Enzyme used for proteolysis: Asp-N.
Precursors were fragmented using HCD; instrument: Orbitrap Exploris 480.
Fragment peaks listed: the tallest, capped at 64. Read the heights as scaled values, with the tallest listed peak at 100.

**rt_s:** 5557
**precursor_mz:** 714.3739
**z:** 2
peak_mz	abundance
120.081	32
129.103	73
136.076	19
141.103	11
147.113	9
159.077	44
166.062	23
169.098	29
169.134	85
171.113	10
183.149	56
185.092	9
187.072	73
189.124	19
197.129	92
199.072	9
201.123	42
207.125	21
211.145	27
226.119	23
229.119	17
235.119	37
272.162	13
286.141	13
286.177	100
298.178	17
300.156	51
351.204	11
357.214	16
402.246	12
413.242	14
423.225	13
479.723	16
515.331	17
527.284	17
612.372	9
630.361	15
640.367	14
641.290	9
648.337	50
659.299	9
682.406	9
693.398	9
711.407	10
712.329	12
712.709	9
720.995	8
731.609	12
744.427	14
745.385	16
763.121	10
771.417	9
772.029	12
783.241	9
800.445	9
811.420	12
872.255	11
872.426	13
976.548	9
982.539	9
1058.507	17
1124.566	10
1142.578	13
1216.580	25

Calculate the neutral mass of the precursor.
Neutral mass = 2 × (m/z − 1.00728) = 1426.733 Da.

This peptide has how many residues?
The peptide is 16 residues long.

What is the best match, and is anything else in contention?
DALLGGLASGDTAPVA
Probability: 0.99
Competing matches: none close

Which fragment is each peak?
286.177 y3, 187.072 b2, 300.156 b3, 159.077 a2, 189.124 y2, 527.284 b6, 357.214 y4, 640.367 b7, 413.242 b4, 1142.578 b13, 272.162 a3, 711.407 b8, 1124.566 b13-H2O, 171.113 y2-H2O, 693.398 b8-H2O, 612.372 a7

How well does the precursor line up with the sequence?
The calculated m/z equals 714.3725; accordingly, the error equals +2.0 ppm.

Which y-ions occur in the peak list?
y2, y3 and y4.